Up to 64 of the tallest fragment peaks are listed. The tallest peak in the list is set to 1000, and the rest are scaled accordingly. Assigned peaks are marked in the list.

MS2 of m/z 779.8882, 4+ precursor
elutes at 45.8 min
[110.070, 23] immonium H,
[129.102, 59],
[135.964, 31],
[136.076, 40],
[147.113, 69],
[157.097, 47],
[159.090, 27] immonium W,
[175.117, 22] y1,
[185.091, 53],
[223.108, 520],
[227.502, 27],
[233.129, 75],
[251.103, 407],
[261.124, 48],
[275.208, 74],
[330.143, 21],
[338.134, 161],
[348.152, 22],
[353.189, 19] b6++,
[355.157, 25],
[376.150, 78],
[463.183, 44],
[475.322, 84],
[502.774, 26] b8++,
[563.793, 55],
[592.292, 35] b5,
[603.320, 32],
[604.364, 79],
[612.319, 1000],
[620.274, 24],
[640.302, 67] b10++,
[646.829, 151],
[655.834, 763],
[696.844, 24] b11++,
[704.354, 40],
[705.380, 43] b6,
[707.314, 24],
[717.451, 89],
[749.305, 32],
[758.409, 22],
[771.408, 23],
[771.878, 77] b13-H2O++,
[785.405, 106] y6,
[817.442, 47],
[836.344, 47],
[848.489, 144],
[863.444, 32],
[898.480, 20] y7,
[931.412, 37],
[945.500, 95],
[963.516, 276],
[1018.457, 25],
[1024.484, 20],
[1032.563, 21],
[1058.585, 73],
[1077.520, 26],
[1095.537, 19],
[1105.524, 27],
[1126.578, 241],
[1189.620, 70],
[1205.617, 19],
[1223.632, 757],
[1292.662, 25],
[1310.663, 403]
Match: NRPSHIWLC(+57.02)DLPATSLNDQLPQHTFR
Confidence: 90%
Molecular formula: C137H210N42O40S
Theoretical neutral mass: 3115.5410 Da
Explained intensity: 7%
Neutral mass: 3115.524 Da

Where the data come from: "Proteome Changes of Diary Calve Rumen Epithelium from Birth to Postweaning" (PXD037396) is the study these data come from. Sampled organism(s): Bos taurus. Recorded for this sample: strain: Holstein; material: rumen epithelium. The proteins underwent trypsin digestion. Instrument = Q Exactive HF; fragmentation = HCD.